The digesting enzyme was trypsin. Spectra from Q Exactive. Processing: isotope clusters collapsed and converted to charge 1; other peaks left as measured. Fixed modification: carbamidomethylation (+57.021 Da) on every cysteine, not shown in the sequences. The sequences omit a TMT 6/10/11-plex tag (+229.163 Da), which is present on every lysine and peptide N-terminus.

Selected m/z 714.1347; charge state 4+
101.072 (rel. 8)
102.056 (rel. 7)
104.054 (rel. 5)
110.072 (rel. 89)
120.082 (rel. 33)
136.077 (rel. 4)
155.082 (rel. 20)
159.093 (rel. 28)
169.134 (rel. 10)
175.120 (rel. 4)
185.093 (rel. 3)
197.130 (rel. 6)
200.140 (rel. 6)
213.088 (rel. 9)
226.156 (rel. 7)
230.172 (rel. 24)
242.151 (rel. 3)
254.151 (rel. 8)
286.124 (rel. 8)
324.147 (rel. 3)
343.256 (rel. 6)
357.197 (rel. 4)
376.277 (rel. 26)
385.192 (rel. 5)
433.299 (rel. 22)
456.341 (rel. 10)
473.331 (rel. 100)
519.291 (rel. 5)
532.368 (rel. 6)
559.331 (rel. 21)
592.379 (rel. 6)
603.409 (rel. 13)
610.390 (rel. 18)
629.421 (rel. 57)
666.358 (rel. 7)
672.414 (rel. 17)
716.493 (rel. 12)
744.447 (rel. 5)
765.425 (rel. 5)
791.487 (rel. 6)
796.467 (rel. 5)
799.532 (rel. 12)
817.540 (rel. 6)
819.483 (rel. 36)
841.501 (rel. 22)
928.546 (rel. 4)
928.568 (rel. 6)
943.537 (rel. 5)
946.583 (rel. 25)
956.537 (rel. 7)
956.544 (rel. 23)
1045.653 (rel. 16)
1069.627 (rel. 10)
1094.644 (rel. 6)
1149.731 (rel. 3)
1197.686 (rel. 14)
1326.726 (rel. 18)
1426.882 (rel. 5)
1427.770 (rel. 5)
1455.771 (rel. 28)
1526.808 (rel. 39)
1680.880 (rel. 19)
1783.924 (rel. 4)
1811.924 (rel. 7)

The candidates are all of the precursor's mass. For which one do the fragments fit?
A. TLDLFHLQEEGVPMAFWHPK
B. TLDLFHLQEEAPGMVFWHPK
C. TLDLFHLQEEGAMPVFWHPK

B fits best.

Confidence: 0.99
Peak annotations:
  473.33 y2
  110.07 immonium H
  1526.81 b11
  819.48 b5
  120.08 immonium F
  1455.77 b10
  159.09 immonium W
  376.28 y1
  230.17 intact tag
  559.33 b3
  155.08 int. PG
  1680.88 b13
  610.39 y3
  1326.73 b9
  672.41 b4
  1197.69 b8
  1069.63 b7
  101.07 immonium Q
  286.12 int. PGM
  102.06 immonium E
  1811.92 b14
  956.54 b6
  791.49 a5
  592.38 y3-H2O
  104.05 immonium M
  385.19 int. PGMV
  1427.77 a10
  943.54 y5
  796.47 y4
  1783.92 a14
  928.55 a6
  324.15 int. WH
  242.15 int. LQ